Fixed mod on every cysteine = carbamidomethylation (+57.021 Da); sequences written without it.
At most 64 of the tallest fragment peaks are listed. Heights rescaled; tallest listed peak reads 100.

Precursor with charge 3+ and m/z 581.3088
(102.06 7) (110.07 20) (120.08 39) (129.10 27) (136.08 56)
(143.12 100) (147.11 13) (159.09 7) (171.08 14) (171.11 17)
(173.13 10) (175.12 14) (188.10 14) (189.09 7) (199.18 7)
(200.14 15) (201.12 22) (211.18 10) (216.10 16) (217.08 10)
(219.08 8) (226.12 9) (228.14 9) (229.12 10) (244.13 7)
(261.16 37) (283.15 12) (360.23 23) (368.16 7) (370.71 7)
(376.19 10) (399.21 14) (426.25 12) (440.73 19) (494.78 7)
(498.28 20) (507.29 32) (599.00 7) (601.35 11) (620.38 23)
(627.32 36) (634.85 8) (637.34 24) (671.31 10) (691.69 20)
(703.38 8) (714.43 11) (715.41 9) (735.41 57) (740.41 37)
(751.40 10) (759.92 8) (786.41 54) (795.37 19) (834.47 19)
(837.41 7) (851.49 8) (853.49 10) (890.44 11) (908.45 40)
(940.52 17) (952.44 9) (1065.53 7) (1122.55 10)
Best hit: GLGLDHDSLVDLFVNK (confidence 99%)
Formula: C78H124N20O25 | Error: -0.0 ppm | Intensity explained: 54% | Residues the ladder does not order: G1-L2, L4-S8
Ions assigned:
(102.06 7)[?] (110.07 20)[imm H] (120.08 39)[imm F] (129.10 27)[y1-18] (136.08 56)[?]
(143.12 100)[a2] (147.11 13)[y1] (159.09 7)[?] (171.08 14)[?] (171.11 17)[b2]
(173.13 10)[int SL-28] (175.12 14)[?] (188.10 14)[?] (189.09 7)[?] (199.18 7)[?]
(200.14 15)[a3] (201.12 22)[int SL] (211.18 10)[?] (216.10 16)[?] (217.08 10)[?]
(219.08 8)[?] (226.12 9)[?] (228.14 9)[b3] (229.12 10)[int LD] (244.13 7)[y2-17]
(261.16 37)[y2] (283.15 12)[?] (360.23 23)[y3] (368.16 7)[?] (370.71 7)[?]
(376.19 10)[int DLF] (399.21 14)[?] (426.25 12)[?] (440.73 19)[?] (494.78 7)[?]
(498.28 20)[?] (507.29 32)[y4] (599.00 7)[?] (601.35 11)[?] (620.38 23)[y5]
(627.32 36)[?] (634.85 8)[?] (637.34 24)[?] (671.31 10)[?] (691.69 20)[?]
(703.38 8)[?] (714.43 11)[?] (715.41 9)[?] (735.41 57)[y6] (740.41 37)[?]
(751.40 10)[?] (759.92 8)[?] (786.41 54)[y14^2+] (795.37 19)[b8] (834.47 19)[y7]
(837.41 7)[?] (851.49 8)[?] (853.49 10)[?] (890.44 11)[b9-18] (908.45 40)[b9]
(940.52 17)[?] (952.44 9)[?] (1065.53 7)[?] (1122.55 10)[b11]

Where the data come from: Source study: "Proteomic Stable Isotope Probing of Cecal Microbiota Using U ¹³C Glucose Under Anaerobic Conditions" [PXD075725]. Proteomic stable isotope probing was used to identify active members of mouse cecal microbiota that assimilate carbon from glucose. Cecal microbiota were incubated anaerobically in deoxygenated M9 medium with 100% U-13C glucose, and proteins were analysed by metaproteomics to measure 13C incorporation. Proteins extracted from anaerobic cultures, FASP trypsin digestion (30 kDa filters), desalted; 1 µg peptides on XSelect CSH C18 nanoLC, 90 min gradient, Orbitrap Fusion DDA, HCD MS2 at 30,000 resolution, 5 m/z isolation window. Sample details: organism: mouse cecal microbiota; treatment: 100% U-13C glucose labelling; medium: deoxygenated M9 medium with 0.3 g/L sodium thioglycolate; setting: anaerobic incubation. The protease used was trypsin. Data were collected with HCD fragmentation on Orbitrap Fusion Lumos.